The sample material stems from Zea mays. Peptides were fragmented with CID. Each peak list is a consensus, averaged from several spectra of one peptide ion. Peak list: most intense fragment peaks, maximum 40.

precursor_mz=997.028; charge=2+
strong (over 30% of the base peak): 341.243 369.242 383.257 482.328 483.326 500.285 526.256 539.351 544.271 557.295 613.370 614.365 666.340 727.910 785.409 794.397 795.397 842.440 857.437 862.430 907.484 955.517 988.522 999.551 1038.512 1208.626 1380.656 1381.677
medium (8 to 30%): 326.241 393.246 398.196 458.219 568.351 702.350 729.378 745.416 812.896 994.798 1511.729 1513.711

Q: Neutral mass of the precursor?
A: M = (m/z − 1.00728) × 2 = 1992.041 Da.

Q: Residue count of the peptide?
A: Residue count: 19.

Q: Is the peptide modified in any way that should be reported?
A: No reportable modification.

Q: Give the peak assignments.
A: 393.246 is y3, 666.340 is y6, 794.397 is y7, 907.484 is y8, 1038.512 is y9, 1208.626 is y11, 1380.656 is y13, 1511.729 is y14, 812.896 is y15^2, 862.430 is y16^2, 369.242 is b4, 482.328 is b5, 613.370 is b6, 785.409 is b8, 842.440 is b9, 955.517 is b10, 988.522 is prec-17^2, 326.241 is IVL internal, 383.257 is GIVL internal, 614.365 is b6 M+1, 1381.677 is y13 M+1

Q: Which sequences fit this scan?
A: VGIVLMGDGLMIQEGSFVK
How sure: almost certain
Other contenders: none in contention

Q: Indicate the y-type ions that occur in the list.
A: y3, y6, y7, y8, y9, y11, y13, y14, y15 and y16.

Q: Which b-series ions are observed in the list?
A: b4, b5, b6, b8, b9 and b10.

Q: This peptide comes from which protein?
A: ATP synthase subunit alpha, chloroplastic (atpA, P05022), residues 72 to 90.